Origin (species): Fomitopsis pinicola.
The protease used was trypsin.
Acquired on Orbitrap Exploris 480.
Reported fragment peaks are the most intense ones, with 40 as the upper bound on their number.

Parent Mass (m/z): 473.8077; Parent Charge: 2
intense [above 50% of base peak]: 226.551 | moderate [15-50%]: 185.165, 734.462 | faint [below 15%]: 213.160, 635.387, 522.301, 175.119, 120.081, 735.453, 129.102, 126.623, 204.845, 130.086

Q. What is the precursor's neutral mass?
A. Take the m/z, subtract 1.00728, multiply what remains by 2, and you get 945.601 Da.

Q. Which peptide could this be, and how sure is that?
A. LVVLYALR, 99%

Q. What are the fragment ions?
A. 175.119 y1, 185.165 a2, 213.160 b2, 522.301 y4, 635.387 y5, 734.462 y6

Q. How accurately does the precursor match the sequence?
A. The expected m/z is 473.8078, making the error -0.3 ppm.

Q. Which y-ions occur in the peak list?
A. y1, y4, y5 and y6.